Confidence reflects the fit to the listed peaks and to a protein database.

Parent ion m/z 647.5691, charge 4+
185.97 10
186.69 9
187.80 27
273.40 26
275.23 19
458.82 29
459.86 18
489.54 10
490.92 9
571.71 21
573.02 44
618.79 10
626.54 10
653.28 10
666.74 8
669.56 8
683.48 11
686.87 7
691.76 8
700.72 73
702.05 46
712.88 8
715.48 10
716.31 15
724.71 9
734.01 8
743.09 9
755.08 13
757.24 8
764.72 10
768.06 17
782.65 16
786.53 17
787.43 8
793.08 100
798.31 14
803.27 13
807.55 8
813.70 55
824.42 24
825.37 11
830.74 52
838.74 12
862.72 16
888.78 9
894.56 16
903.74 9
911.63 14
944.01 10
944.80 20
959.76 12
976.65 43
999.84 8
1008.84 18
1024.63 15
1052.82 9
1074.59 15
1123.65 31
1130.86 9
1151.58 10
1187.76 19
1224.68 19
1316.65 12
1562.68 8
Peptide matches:
1) VIDDEEYEKNKTFYIEIGEPR, 99%
Modifications: none
Formula: C116H175N27O40
Monoisotopic mass: 2586.2490 Da
Precursor error: -0.6 ppm
Matched intensity: 30%
Backbone bonds with an ion: 12 of 20
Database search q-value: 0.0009
From protein: Sodium/calcium exchanger 1 isoform X1 (SLC8A1, A0A6J0TS78)
Residues: 606-626
Measured neutral mass: 2586.247 Da
Assignments: [(571.71, "y5"), (683.48, "b6-H2O or y6-NH3"), (700.72, "y6"), (734.01, "y12 2+"), (798.31, "y13 2+"), (813.70, "y7"), (862.72, "y14 2+"), (944.01, "y15 2+"), (944.80, "b15 2+"), (976.65, "y8"), (999.84, "y16-H2O 2+"), (1008.84, "y16 2+"), (1123.65, "y9"), (1130.86, "y18 2+"), (1224.68, "y10")]

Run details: Sample source (organism): Pogona vitticeps. Tissue homogenized in RIPA buffer with protease inhibitors, trypsin digestion, nanoLC C18 60 min gradient, Orbitrap Fusion Lumos positive DDA, HCD with ion-trap MS2, label-free quantification, Mascot search. The protein sample was treated with trypsin for digestion. Spectra from Orbitrap Fusion Lumos. The fragment scans are low resolution (about ±0.5 m/z).